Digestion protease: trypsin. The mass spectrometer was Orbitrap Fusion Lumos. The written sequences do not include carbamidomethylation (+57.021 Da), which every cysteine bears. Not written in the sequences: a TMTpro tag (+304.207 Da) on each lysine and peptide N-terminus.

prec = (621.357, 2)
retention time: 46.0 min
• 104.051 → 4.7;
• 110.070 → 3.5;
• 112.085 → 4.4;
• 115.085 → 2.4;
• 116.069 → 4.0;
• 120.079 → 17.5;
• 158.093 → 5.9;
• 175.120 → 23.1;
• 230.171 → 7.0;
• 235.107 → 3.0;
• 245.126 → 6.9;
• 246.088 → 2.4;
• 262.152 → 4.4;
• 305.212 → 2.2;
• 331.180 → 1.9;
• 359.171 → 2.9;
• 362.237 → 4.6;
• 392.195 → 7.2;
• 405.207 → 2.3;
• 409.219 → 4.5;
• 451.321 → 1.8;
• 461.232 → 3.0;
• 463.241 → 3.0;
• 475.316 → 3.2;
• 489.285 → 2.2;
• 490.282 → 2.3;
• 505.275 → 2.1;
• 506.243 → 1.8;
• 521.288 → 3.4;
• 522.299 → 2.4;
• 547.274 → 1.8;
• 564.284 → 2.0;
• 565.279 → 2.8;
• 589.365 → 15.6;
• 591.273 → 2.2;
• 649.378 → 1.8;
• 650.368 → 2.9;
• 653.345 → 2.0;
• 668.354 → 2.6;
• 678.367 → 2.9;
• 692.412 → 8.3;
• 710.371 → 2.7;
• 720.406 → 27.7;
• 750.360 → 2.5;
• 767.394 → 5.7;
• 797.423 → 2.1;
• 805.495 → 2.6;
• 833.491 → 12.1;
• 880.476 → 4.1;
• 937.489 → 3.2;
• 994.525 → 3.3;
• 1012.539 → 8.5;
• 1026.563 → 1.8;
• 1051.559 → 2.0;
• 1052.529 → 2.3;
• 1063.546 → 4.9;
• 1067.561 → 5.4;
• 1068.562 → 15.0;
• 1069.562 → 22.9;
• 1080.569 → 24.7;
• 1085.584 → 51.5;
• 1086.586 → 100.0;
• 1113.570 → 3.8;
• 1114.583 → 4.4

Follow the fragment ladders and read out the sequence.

Precursor m/z 621.357 at 2+ works out to 1240.699 Da neutral mass.

Beginning at water plus a proton (19.018), read the y ions from the C-terminus:
y1 175.120: +156.102 = R
y2 262.152: +87.032 = S
y3 409.219: +147.067 = F
y4 522.299: +113.080 = L/I
y5 653.345: +131.046 = M
y6 710.371: +57.026 = G
y7 767.394: +57.023 = G
y8 880.476: +113.082 = L/I
Taking the last y ion from MH+ leaves 361.23 = G with the terminal +304.21

b series, reading in from the N-terminus, initial value a proton (1.007):
b1 362.237: +361.230 = G with the terminal +304.21
b2 475.316: +113.079 = L/I
b? 589.365: +114.049 = tentatively N, or G + G
b? 720.406: +131.041 = M
b? 833.491: +113.085 = L/I
Step from the final b ion to the whole peptide (MH+ - H2O): 390.21 = a gap, not read here

With a calculated mass of 1240.692 Da, GLGGMLFSR is the matched peptide. These steps cannot tell L from I.

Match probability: 0.99
What each peak is:
mz,ion
104.051,imm M
120.079,imm F
158.093,y1-NH3
175.120,y1
245.126,y2-NH3
262.152,y2
362.237,b1
392.195,y3-NH3
409.219,y3
475.316,b2
505.275,y4-NH3
522.299,y4
589.365,b4
653.345,y5
692.412,a5
710.371,y6
720.406,b5
750.360,y7-NH3
767.394,y7
805.495,a6
833.491,b6
880.476,y8